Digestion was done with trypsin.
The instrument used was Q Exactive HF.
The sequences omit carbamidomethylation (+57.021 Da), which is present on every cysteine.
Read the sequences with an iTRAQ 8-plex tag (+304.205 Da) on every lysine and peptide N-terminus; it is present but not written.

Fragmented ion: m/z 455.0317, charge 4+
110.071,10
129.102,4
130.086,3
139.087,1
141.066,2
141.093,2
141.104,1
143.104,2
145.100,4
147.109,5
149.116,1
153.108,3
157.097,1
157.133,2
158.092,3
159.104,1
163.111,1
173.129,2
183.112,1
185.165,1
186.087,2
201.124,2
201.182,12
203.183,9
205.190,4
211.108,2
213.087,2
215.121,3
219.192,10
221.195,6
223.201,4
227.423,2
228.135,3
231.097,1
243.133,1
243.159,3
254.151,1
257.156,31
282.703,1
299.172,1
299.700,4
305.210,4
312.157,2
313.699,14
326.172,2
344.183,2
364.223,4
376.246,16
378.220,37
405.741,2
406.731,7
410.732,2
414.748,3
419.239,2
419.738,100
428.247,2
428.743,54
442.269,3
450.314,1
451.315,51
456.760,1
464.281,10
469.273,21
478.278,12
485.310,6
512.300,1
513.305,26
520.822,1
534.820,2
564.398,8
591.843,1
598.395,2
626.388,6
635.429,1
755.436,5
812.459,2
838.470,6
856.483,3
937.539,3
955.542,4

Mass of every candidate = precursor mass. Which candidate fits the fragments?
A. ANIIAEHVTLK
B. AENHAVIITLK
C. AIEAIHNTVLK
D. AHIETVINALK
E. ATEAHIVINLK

It's D: AHIETVINALK. Matches (b and y ions) = 4 for A, 4 for B, 4 for C, 17 for D and 4 for E.

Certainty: 0.99
Annotated peaks: 110.071 [immonium H], 158.092 [int NA-28], 173.129 [int TV-28], 183.112 [int TV-18], 186.087 [int NA], 201.124 [int TV], 213.087 [int ET-18], 228.135 [int IN], 231.097 [int ET], 243.133 [int IE], 257.156 [b2^2], 282.703 [y2^2], 299.172 [int INA], 305.210 [cleaved tag], 313.699 [b3^2], 376.246 [b1], 378.220 [b4^2], 419.738 [b5-18^2], 428.247 [int TVIN], 428.743 [b5^2], 451.315 [y1], 469.273 [b6-18^2], 478.278 [b6^2], 485.310 [a2], 513.305 [b2], 534.820 [b7^2], 564.398 [y2], 591.843 [b8^2], 598.395 [a3], 626.388 [b3], 635.429 [y3], 755.436 [b4], 838.470 [b5-18], 856.483 [b5], 937.539 [b6-18], 955.542 [b6]